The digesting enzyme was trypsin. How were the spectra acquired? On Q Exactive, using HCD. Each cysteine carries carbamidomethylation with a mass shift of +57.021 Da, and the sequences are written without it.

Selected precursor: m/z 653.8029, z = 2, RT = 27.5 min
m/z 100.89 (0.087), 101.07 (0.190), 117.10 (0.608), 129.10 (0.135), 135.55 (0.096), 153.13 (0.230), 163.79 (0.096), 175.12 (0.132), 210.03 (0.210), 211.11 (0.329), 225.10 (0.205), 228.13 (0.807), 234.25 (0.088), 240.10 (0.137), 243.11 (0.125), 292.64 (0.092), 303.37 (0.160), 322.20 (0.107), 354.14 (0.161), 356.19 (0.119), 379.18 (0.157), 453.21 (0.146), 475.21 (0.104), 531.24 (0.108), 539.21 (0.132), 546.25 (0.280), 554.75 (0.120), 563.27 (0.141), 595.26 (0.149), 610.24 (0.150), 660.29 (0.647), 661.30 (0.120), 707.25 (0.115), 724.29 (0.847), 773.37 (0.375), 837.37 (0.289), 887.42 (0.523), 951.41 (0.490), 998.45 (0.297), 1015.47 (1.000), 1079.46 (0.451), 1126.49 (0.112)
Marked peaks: 101.07 -> imm Q | 175.12 -> y1 | 211.11 -> b2-NH3 | 228.13 -> b2 | 356.19 -> b3 | 379.18 -> y3 | 453.21 -> b4-NH3 | 475.21 -> y4-CH4SO | 539.21 -> y4 | 546.25 -> y5-CH4SO | 610.24 -> y5 | 660.29 -> y6-CH4SO | 707.25 -> y6-NH3 | 724.29 -> y6 | 773.37 -> y7-CH4SO | 837.37 -> y7 | 887.42 -> y8-CH4SO | 951.41 -> y8 | 1015.47 -> y9-CH4SO | 1079.46 -> y9
Suggested sequence: VQQNINACGM[Oxidation]R
Chance of being right: 0.99
Precursor error: -0.4 ppm
Intensity explained: 67%
Bonds covered: 8 of 10
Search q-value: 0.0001
Neutral mass: 1305.591 Da
Order taken from the database: V1-Q2, G9-M10